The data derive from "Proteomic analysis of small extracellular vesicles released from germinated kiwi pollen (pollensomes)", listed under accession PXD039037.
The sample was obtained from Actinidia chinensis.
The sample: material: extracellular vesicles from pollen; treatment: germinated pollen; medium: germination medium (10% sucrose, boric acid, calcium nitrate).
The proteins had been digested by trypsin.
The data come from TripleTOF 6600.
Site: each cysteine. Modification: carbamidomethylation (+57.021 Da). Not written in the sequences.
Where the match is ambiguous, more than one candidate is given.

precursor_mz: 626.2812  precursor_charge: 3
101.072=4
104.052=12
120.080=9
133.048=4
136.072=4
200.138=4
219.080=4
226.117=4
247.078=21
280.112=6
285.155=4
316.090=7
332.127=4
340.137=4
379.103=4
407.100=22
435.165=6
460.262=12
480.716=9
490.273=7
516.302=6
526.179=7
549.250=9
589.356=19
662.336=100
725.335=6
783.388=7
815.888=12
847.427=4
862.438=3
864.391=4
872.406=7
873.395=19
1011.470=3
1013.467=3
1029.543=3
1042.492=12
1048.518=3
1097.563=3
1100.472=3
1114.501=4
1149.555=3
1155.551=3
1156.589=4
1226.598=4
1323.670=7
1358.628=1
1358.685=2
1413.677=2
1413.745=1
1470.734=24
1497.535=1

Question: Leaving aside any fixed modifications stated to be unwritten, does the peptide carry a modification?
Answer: None.

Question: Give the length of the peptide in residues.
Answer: Peptide length = 15 residues.

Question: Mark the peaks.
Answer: 460.262 y3 +WVR, 783.388 y6 +HAD, 1042.492 y8 +QM, 1155.551 y9 +L, 1226.598 y10 +A, 1323.670 y11 +P, 662.336 y11++, 1470.734 y12 +F, 815.888 y13++ +C, 873.395 y14++ +D, 247.078 b2 +MD, 407.100 b3 +C, 864.391 y14-H2O++, 219.080 a2, 101.072 imm. Q, 104.052 imm. M, 120.080 imm. F

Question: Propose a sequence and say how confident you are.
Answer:
- MDCFPALQMHADWVR | 0.99

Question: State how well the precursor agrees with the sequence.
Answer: From the calculated m/z, 626.2812, an error of -0.1 ppm follows.

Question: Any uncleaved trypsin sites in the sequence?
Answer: No.

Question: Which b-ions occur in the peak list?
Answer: b2 and b3.

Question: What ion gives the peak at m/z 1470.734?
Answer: The ion y12 accounts for m/z 1470.734: the last 12 residues (FPALQMHADWVR), charge 1+.